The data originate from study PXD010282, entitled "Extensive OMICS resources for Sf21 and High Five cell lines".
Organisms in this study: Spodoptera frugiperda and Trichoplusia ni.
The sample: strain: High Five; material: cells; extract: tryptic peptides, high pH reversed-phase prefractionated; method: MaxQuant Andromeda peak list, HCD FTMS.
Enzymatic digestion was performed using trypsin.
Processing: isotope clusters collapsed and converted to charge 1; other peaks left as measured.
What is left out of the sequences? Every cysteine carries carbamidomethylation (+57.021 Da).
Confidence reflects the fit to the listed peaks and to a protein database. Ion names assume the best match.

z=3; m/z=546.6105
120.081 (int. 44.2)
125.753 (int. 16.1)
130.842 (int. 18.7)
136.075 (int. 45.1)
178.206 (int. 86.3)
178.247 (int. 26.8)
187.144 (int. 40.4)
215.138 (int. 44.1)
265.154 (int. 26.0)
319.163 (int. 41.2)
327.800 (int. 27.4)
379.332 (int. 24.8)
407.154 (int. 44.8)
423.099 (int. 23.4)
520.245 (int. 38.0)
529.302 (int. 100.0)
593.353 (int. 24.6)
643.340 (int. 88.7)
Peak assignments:
- F immonium, 120.081
- Y immonium, 136.075
- y5++, 265.154
- y3, 319.163
- b3, 407.154
- b4, 520.245
- y5, 529.302
- y6, 643.340
Best candidate: YDQLFQSLNPIDGK, 90%
Chemical formula: C74H112N18O24
Theoretical neutral mass: 1636.8097 Da
Precursor mass error: -0.0 ppm
Bonds covered: 5 of 13
Source protein: EH domain-containing protein 3 (LOC113499725, A0A7E5W7A8)
Protein's organism: Trichoplusia ni
Order not fixed by the main ion series: Y1-Q3, F5-L8, P10-I11, D12-K14